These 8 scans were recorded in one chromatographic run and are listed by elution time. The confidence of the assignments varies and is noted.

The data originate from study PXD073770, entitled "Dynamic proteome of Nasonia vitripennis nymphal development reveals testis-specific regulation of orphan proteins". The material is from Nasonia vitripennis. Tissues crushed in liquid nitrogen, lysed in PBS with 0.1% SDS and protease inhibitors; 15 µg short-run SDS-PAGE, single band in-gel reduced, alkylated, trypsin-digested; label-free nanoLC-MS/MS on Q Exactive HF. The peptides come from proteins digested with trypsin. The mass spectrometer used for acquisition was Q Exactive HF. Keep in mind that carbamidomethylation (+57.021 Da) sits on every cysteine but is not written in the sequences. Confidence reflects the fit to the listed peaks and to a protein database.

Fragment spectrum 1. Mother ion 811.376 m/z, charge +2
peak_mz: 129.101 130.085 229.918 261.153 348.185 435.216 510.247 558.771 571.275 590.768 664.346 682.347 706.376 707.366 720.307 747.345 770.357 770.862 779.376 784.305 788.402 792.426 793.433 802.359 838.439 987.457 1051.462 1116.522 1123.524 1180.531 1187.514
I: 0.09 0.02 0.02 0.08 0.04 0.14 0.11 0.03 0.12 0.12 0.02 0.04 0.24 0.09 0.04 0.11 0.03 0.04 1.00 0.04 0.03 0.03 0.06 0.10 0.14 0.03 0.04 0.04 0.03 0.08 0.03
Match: VGREEPAVSM[+15.9949]DSSGGK - 90%
Assigned peaks:
mz,ion
779.376,precursor-CH4SO²⁺
435.216,y5
838.439,b8
590.768,y12²⁺
571.275,b5
802.359,precursor-H2O²⁺
129.101,a2
261.153,y3
1180.531,y12
784.305,y8
1051.462,y11
348.185,y4
720.307,y8-CH4SO
1187.514,b11
1123.524,b11-CH4SO
130.085,y1-NH3

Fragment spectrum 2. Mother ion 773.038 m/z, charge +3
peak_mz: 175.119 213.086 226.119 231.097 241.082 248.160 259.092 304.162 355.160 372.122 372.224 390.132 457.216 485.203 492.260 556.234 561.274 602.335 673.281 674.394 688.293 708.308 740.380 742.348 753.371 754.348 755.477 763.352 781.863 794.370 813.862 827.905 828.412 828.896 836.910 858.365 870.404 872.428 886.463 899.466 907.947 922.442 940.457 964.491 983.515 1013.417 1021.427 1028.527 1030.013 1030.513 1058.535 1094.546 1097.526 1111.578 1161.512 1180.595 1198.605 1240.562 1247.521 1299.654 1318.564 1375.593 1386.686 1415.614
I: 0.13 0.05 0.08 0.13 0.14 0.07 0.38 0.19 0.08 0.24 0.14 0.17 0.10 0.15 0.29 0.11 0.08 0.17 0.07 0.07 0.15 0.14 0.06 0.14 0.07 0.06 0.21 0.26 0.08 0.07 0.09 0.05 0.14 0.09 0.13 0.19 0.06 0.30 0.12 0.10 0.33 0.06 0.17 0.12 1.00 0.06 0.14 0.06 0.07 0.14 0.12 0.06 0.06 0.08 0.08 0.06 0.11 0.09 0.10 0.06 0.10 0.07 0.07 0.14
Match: EEMLAAQGTSTSQPPDELKER - 99%
Assigned peaks:
mz,ion
983.515,y8
259.092,b2
907.947,y17²⁺
872.428,y16²⁺
492.260,y8²⁺
372.122,b3-H2O
304.162,y2
390.132,b3
485.203,b4-H2O
1030.513,y19²⁺ isotope
241.082,b2-H2O
175.119,y1
231.097,a2
836.910,y15²⁺
964.491,y18²⁺
886.463,y7
1198.605,y10
226.119,QP internal
1111.578,y9
1030.013,y19²⁺
1386.686,y12
1180.595,y10-H2O
1299.654,y11
213.086,PD internal
827.905,y15-H2O²⁺

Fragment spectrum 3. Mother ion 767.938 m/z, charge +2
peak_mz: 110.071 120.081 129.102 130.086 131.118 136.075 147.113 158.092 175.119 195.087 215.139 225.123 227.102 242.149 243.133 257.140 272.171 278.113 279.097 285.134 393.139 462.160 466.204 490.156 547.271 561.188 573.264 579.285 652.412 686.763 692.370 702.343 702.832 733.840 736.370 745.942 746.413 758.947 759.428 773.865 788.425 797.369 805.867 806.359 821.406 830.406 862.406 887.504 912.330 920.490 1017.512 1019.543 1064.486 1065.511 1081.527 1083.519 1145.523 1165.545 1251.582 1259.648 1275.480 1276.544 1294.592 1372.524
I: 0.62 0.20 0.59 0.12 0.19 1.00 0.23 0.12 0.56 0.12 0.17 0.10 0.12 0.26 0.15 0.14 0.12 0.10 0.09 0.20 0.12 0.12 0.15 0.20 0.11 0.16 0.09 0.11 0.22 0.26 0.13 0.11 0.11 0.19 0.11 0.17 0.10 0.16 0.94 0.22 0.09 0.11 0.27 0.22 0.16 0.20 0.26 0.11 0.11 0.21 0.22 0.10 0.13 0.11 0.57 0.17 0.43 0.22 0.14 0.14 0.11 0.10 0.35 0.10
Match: RINQIYVIATSTR - 60%
Assigned peaks:
mz,ion
136.075,imm. Y
759.428,precursor-NH3²⁺
175.119,y1
758.947,precursor-H2O²⁺
158.092,y1-NH3
887.504,b7

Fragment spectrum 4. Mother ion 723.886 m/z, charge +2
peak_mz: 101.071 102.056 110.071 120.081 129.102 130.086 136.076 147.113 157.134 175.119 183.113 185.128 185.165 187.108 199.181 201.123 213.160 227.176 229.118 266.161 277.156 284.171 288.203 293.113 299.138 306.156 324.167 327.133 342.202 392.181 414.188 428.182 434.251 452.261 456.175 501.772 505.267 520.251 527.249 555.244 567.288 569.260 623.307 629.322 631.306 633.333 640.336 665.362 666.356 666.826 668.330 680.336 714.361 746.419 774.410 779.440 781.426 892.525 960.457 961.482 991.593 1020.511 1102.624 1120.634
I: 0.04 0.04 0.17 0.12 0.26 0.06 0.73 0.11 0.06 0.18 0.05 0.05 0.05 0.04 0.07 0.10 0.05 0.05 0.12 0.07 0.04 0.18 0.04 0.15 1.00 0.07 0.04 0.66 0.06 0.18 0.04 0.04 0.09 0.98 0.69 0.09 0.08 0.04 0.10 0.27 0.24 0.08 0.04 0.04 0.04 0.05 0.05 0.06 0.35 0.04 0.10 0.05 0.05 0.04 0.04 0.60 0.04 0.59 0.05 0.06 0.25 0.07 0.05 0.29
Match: YYEVILVDPAHK - 99%
Assigned peaks:
mz,ion
299.138,a2
452.261,y4
136.076,imm. Y
456.175,b3
327.133,b2
779.440,y7
892.525,y8
666.356,y6
1120.634,y10
555.244,b4
129.102,y1-H2O
991.593,y9
567.288,y5
284.171,y2
392.181,YEV internal
110.071,imm. H
293.113,YE internal
229.118,EV internal
147.113,y1
201.123,EV-CO internal
668.330,b5
527.249,a4
434.251,y4-H2O
505.267,YEVI internal
266.161,y2-H2O
306.156,PAH internal
199.181,IL-CO internal
342.202,EVI internal
130.086,y1-NH3
227.176,IL internal
185.165,VI-CO internal
1102.624,y10-H2O
213.160,VI internal
640.336,a5
102.056,imm. E
428.182,a3

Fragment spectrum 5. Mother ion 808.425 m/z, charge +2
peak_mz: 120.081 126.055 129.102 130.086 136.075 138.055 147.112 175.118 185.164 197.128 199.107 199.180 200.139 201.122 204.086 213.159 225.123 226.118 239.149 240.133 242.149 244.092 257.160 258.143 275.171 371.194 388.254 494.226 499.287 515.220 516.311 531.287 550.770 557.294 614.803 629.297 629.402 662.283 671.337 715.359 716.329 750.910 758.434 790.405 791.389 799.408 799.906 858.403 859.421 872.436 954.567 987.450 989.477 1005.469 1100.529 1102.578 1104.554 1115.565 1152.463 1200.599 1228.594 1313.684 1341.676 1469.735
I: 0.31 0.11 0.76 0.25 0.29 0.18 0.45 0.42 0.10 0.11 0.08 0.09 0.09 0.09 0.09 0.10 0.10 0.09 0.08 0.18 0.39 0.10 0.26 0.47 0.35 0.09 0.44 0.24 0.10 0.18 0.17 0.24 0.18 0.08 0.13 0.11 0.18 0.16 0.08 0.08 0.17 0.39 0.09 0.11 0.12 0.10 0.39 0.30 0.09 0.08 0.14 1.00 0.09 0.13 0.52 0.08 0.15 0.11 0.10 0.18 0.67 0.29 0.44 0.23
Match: DNERFPVEIQLQK - 99%
Assigned peaks:
mz,ion
987.450,b8
129.102,y1-H2O
1228.594,b10
1100.529,b9
258.143,y2-NH3
147.112,y1
388.254,y3
1341.676,b11
242.149,IQ internal
750.910,y12²⁺
799.906,precursor-NH3²⁺
275.171,y2
120.081,imm. F
858.403,b7
1313.684,a11
257.160,y2-H2O
130.086,y1-NH3
494.226,b8²⁺
1469.735,b12
515.220,b4
550.770,b9²⁺
1200.599,a10
629.402,y5
516.311,y4
662.283,b5
954.567,y8
614.803,b10²⁺
197.128,PV internal
799.408,precursor-H2O²⁺
244.092,NE internal
499.287,y4-NH3
371.194,EIQ internal
758.434,y6
671.337,b11²⁺

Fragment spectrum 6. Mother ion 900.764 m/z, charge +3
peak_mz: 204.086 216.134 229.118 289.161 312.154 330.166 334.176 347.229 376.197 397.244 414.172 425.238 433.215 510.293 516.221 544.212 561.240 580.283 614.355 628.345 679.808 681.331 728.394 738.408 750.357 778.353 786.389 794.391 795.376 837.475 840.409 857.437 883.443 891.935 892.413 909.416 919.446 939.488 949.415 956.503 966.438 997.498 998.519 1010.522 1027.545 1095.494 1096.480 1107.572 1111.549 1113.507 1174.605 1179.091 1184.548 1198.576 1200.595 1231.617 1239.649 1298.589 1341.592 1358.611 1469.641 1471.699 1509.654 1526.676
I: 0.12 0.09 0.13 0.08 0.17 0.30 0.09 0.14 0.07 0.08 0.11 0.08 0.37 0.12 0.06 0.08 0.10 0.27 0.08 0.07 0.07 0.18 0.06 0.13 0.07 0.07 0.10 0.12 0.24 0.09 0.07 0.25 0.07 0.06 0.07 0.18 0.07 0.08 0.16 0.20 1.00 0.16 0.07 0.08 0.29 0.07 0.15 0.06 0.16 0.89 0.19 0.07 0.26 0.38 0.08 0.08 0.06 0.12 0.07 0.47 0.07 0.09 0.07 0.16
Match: GLSKLDNEVAFGGNNAFGNNTFGSNR - 99%
Assigned peaks:
mz,ion
966.438,y9
1113.507,y10
433.215,y4
1027.545,b10
580.283,y5
1184.548,y11
857.437,b8
795.376,y7
956.503,b9
1174.605,b11
909.416,y8
681.331,y6
949.415,y9-NH3
1526.676,y15
1096.480,y10-NH3
229.118,LD internal
1298.589,y12
794.391,b16²⁺
216.134,SK internal
939.488,b9-NH3
1010.522,b10-NH3
289.161,y2
614.355,b6
1231.617,b12
778.353,y7-NH3
1509.654,y15-NH3
1469.641,y14
376.197,y3
1095.494,y10-H2O
750.357,b15-NH3²⁺
840.409,b8-NH3
728.394,b7

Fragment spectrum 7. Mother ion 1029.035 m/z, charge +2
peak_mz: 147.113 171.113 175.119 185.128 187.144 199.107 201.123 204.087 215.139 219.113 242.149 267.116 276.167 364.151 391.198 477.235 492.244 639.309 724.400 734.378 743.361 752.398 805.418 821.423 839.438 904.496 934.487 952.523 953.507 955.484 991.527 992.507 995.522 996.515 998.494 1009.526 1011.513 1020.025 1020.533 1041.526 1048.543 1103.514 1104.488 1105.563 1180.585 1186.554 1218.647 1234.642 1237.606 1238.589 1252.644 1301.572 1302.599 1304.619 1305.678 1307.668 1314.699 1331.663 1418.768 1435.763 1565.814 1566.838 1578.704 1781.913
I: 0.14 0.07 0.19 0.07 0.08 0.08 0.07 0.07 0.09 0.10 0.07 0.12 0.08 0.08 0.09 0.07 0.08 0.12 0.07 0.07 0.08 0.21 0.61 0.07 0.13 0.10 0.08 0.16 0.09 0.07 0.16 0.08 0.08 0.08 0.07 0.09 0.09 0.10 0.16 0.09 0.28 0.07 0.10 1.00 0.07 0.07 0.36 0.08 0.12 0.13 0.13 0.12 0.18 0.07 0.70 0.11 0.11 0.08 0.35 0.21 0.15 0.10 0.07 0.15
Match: FKDTFLSLGGSVPASEVFR - 99%
Assigned peaks:
mz,ion
1105.563,y11
1305.678,y13
805.418,y7
1218.647,y12
1418.768,y14
1048.543,y10
752.398,b6
175.119,y1
991.527,y9
1020.533,precursor-NH3²⁺
952.523,b8
1781.913,y17
1565.814,y15
839.438,b7
1252.644,b12
639.309,b5
1020.025,precursor-H2O²⁺
904.496,y8
391.198,b3
1009.526,b9
1234.642,b12-H2O
992.507,b9-NH3
364.151,DTF internal
934.487,b8-H2O
492.244,b4
276.167,b2
724.400,a6
201.123,LS internal
171.113,LG internal
477.235,DTFL internal
821.423,b7-H2O
734.378,b6-H2O

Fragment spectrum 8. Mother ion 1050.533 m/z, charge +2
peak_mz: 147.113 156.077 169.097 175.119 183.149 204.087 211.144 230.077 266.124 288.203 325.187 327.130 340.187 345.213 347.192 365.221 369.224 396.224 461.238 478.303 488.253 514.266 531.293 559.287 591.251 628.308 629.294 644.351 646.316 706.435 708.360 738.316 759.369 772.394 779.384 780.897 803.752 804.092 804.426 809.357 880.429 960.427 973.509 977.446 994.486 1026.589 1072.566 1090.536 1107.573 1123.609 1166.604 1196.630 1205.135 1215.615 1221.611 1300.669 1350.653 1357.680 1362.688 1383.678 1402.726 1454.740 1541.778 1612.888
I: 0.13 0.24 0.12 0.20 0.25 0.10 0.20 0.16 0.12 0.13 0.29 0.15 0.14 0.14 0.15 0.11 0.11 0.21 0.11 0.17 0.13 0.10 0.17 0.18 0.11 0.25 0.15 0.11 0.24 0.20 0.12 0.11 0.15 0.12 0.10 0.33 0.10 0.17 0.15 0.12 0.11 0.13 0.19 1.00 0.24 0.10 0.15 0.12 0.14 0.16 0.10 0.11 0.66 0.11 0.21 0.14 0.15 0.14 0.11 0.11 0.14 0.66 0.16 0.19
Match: APLNYSPGPLIPAAFTNGYH - 99%
Assigned peaks:
mz,ion
977.446,y9
1454.740,y14
325.187,PLN internal
628.308,b6-H2O
646.316,b6
156.077,y1
396.224,b4
559.287,b5
531.293,a5
478.303,PGPLI internal
1541.778,y15
1123.609,b11
629.294,b6-NH3
1300.669,y12
1357.680,y13
488.253,PLNY internal
960.427,y9-NH3
1090.536,y10
169.097,b2
809.357,y7
738.316,y6
591.251,y5
365.221,PGPL internal